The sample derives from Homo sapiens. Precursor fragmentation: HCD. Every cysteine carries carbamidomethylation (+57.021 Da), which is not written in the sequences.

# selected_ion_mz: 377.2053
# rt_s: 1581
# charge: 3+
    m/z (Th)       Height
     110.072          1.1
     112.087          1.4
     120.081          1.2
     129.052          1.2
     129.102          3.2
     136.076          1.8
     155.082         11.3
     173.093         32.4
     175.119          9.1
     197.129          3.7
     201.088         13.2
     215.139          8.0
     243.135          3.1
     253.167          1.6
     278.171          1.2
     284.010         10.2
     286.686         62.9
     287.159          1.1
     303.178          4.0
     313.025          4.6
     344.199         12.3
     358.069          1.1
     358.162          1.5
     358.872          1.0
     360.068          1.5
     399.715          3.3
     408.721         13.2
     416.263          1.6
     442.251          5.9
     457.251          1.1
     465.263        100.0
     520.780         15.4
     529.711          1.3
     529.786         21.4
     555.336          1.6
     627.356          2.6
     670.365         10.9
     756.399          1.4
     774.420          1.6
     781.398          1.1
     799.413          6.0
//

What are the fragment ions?
175.119	y1 +R
303.178	y2 +Q
286.686	y4^2 +LR
344.199	y5^2 +D
408.721	y6^2 +E
465.263	y7^2 +L
529.786	y8^2 +E
201.088	b2 +AE
442.251	y3-NH3
555.336	y4-NH3
278.171	y4-NH3^2
670.365	y5-NH3
799.413	y6-NH3
399.715	y6-H2O^2
520.780	y8-H2O^2
173.093	a2
215.139	EL-CO internal
243.135	EL internal
358.162	LED internal
112.087	immonium R-NH3

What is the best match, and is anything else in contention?
AELEDLRQR
Confidence: 85%
Lower-ranked matches: other (prob. 15%)

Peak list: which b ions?
b2.